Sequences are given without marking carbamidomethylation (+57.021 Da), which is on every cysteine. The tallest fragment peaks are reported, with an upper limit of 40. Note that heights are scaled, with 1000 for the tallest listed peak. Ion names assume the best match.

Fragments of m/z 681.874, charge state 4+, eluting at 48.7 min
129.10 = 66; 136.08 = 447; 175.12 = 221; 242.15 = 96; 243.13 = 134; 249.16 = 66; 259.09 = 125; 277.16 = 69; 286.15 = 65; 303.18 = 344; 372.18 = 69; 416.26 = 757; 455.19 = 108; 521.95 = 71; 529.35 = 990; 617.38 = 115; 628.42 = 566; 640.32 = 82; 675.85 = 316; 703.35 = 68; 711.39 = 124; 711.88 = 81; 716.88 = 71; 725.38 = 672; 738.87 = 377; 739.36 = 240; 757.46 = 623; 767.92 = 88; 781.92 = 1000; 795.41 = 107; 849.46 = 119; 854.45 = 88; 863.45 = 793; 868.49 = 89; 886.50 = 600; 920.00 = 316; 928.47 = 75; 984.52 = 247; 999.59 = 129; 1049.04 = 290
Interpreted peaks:
175.12 → y_1 +R
303.18 → y_2 +Q
416.26 → y_3 +L
529.35 → y_4 +L
628.42 → y_5 +V
757.46 → y_6 +E
886.50 → y_7 +E
999.59 → y_8 +L
242.15 → b_2 +LQ
640.32 → b_10^2
675.85 → b_11^2 +A
725.38 → b_12^2 +V
781.92 → b_13^2 +L
863.45 → b_14^2 +Y
920.00 → b_15^2 +L
984.52 → b_16^2 +E
1049.04 → b_17^2 +E
286.15 → y_2-NH3
868.49 → y_7-H2O
854.45 → b_14-H2O^2
243.13 → int LE
249.16 → int LY-CO
259.09 → int EE
277.16 → int LY
372.18 → int LEE
136.08 → imm. Y
Leading candidate: LQKEEYHTHLAVLYLEEVLLQR, confident
Modified residues: none
Calculated mass: 2723.4647 Da
Share of listed intensity explained: 84%
Cleavages seen: 13 of 21
Source protein: Transforming growth factor-beta receptor-associated protein 1 (TGFBRAP1, Q8WUH2)
Residues: 603-624
Organism: Homo sapiens

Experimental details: The sample was sourced from Homo sapiens. The peptides come from proteins digested with trypsin. Ion dissociation was performed by HCD.